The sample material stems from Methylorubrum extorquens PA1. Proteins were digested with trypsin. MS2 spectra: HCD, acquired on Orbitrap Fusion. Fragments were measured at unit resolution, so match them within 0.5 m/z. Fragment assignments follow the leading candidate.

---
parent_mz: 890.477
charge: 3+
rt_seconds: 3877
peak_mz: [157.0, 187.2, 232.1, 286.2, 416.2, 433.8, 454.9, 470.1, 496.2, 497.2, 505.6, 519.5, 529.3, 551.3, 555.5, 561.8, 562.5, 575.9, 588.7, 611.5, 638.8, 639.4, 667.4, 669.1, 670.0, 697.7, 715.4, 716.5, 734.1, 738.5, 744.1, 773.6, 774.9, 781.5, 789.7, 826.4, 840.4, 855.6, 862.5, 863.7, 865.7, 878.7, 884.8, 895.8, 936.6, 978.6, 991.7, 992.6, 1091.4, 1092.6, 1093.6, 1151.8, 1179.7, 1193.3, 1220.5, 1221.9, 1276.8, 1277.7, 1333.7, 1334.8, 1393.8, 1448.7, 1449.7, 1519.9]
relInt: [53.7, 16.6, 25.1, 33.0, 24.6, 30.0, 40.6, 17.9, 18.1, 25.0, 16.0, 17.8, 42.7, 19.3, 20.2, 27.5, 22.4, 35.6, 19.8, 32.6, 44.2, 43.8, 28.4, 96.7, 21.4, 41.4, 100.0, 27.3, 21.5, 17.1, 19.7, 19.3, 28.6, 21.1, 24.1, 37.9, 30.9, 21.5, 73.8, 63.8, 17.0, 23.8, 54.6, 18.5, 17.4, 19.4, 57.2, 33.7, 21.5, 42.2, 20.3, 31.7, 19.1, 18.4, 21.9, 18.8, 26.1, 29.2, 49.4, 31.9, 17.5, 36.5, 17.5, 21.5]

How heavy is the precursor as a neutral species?
2668.409 Da, which is the difference m/z − 1.00728 multiplied by 3.

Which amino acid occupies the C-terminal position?
That is arginine (R).

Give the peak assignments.
y7 = 715.4 | b13 2+ = 669.1 | y8 = 862.5 | y9 = 991.7 | precursor-H2O 3+ = 884.8 | b2 = 157.0 | y13 = 1333.7 | y12 2+ = 638.8 | y5 = 529.3 | y10 = 1092.6 | b14 2+ = 697.7 | y14 = 1448.7 | b11 2+ = 575.9 | y9 iso1 = 992.6 | b3 = 286.2 | b12 2+ = 611.5 | y13 iso1 = 1334.8 | b17 2+ = 840.4 | y13 2+ = 667.4 | y7 iso1 = 716.5 | y12 = 1276.8 | y2 = 232.1 | y4 = 416.2 | b16 2+ = 789.7 | y15 = 1519.9 | y10 iso1 = 1093.6 | y11 = 1179.7 | b10 2+ = 519.5 | y14 iso1 = 1449.7 | b14 = 1393.8 | b7 = 738.5

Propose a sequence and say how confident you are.
VGEPVKKGEIIADGPSTEFGELALGR - 0.99

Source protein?
DNA-directed RNA polymerase subunit beta (rpoB, A9W8N8), residues 780 to 805.

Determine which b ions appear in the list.
b2, b3, b7, b10, b11, b12, b13, b14, b16 and b17.

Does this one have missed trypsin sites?
2: after K6 and K7.

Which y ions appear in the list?
y2, y4, y5, y7, y8, y9, y10, y11, y12, y13, y14 and y15.